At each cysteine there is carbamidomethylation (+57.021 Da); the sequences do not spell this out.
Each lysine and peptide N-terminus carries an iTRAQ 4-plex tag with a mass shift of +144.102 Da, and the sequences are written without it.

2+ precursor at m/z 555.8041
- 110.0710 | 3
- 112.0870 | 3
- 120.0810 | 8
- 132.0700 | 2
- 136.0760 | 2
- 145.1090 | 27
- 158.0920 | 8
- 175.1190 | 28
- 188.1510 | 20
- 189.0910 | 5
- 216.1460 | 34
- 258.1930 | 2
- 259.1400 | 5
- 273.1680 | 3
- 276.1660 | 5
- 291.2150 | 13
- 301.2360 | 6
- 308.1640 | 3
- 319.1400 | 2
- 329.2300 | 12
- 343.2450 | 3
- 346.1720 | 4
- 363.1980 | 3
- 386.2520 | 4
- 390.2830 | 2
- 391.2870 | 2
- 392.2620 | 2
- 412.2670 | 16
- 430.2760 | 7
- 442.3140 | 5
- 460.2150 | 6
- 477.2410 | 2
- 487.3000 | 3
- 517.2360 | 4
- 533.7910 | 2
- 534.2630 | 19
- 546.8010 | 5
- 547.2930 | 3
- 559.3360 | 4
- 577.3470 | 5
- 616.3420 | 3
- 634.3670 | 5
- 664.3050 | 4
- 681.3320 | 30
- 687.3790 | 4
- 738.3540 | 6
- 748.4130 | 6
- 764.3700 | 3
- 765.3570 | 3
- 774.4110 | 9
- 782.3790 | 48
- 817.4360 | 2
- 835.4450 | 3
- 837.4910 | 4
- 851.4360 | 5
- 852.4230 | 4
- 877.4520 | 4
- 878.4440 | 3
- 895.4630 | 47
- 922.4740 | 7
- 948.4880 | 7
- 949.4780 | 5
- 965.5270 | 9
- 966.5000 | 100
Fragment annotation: {"y1 +R": 175.1190, "y2 +T": 276.1660, "y3 +S": 363.1980, "y4 +N": 477.2410, "y5 +G": 534.2630, "y6 +F": 681.3320, "y7 +T": 782.3790, "y8 +L": 895.4630, "b1 +A": 216.1460, "b2 +L": 329.2300, "b3 +T": 430.2760, "b4 +F": 577.3470, "b5 +G": 634.3670, "b6 +N": 748.4130, "b7 +S": 835.4450, "y1-NH3": 158.0920, "y2-NH3": 259.1400, "y3-NH3": 346.1720, "y4-NH3": 460.2150, "y5-NH3": 517.2360, "y6-NH3": 664.3050, "y7-H2O": 764.3700, "y7-NH3": 765.3570, "y8-H2O": 877.4520, "y8-NH3": 878.4440, "b3-H2O": 412.2670, "b4-H2O": 559.3360, "b7-H2O": 817.4360, "a1": 188.1510, "a2": 301.2360, "parent-H2O++": 546.8010, "parent-NH3++": 547.2930, "int FGN": 319.1400, "R-NH3 immonium": 112.0870, "F immonium": 120.0810, "cleaved tag": 145.1090}
Leading candidate: ALTFGNSTR
Conf.: 99%
Modified residues: only the fixed ones | Formula: C45[13C]3H79N14[15N]O15 | Precursor error: -1.3 ppm | Intensity explained: 64% | Bonds covered: 8 of 8 | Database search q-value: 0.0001 | Protein: Ciliary microtubule inner protein 2A (Cimip2a, Q9D4K5) | Position in protein: 297-305 | Taxon: Mus musculus | Observed mass: 1109.594 Da | Peptide ends: one end was not made by the enzyme

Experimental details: The sample analysed here came from Mus musculus. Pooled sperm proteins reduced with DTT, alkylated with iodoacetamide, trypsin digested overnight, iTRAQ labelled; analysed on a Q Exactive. Digestion of the proteins employed trypsin. Data acquired on Q Exactive.